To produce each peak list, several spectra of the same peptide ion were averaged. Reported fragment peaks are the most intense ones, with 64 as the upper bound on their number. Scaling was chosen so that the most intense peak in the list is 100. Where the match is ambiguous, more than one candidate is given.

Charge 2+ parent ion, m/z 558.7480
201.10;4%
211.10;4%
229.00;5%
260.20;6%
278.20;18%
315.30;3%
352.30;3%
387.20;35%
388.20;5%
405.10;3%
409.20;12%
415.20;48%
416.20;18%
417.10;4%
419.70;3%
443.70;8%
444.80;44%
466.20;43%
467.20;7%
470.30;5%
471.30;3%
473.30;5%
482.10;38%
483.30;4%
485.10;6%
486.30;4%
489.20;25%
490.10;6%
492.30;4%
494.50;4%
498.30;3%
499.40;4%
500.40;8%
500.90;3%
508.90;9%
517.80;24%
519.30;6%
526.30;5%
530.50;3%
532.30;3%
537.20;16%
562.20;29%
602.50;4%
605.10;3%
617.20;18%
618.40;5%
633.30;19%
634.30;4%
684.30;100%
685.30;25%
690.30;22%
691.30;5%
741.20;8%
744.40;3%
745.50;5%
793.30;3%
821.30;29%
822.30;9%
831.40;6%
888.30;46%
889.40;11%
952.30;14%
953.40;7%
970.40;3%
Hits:
#1 EVGFM(ox)AGMMK | 0.99
Share of listed intensity explained: 64%; Backbone bonds with an ion: 7 of 9; From protein: NADP-specific glutamate dehydrogenase (gdhA, P00370); Position in protein: 175-184; Protein's organism: Escherichia coli; Order not shown by the fragments: E1-V2, M9-K10
Peak labels: 201.10: a2 | 211.10: b2-H2O | 278.20: y2 | 409.20: y3 | 415.20: b4-H2O | 416.20: b4-H2O isotope | 444.80: y8++ | 466.20: y4 | 467.20: y4 isotope | 537.20: y5 | 562.20: b5-H2O | 633.30: b6-H2O | 634.30: b6-H2O isotope | 684.30: y6 | 685.30: y6 isotope | 690.30: b7-H2O | 691.30: b7-H2O isotope | 821.30: b8-H2O | 822.30: b8-H2O isotope | 831.40: y7 | 888.30: y8 | 889.40: y8 isotope | 952.30: b9-H2O | 953.40: b9-H2O isotope

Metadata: Organism(s): Escherichia coli. Fragmentation was done with CID. Fragment m/z values are accurate only to about 0.5.